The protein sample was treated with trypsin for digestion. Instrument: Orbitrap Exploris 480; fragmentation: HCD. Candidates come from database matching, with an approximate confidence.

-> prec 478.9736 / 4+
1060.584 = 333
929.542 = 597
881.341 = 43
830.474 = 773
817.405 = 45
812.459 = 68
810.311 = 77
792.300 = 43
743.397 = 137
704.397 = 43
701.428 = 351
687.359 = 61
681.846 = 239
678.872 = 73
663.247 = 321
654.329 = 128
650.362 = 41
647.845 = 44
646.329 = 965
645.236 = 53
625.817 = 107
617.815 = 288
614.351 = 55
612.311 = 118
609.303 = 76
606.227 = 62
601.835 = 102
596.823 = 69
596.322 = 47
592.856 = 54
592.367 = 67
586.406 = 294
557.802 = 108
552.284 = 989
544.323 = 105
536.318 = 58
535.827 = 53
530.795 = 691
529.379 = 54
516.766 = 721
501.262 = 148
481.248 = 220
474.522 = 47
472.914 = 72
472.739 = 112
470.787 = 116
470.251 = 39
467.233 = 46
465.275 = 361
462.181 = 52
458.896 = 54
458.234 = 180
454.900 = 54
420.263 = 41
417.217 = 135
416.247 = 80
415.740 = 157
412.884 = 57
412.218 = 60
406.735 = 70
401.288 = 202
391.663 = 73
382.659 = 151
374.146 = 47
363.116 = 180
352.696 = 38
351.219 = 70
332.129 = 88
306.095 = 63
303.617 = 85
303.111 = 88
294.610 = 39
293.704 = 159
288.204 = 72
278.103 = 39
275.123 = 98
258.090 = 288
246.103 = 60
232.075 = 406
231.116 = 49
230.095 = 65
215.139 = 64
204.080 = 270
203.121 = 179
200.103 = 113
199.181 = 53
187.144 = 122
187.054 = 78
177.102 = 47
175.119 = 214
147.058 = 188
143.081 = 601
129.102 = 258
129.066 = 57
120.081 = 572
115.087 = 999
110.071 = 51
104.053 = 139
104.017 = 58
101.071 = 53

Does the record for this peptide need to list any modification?
No, there is none to report.

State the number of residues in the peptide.
Its length is 16 residues.

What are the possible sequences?
HHDTDGFAAQELEMRR (99%)

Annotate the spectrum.
101.071 is immonium Q, 104.053 is immonium M, 110.071 is immonium H, 120.081 is immonium F, 175.119 is y1, 246.103 is b4²⁺, 275.123 is b2, 294.610 is b5-H2O²⁺, 303.617 is b5²⁺, 332.129 is b6²⁺, 352.696 is y5²⁺, 417.217 is y6²⁺, 472.739 is y7-NH3²⁺, 481.248 is y7²⁺, 516.766 is y8²⁺, 552.284 is y9²⁺, 606.227 is b5, 625.817 is y10²⁺, 645.236 is b6-H2O, 654.329 is y11²⁺, 663.247 is b6, 687.359 is y5-NH3, 792.300 is b7-H2O, 810.311 is b7

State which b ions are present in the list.
b2, b4, b5, b6 and b7.

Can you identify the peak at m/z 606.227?
Ion b5 is the peak at m/z 606.227: the first 5 residues (HHDTD), charge 1+.

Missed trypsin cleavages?
Count: 1. Location: after R15.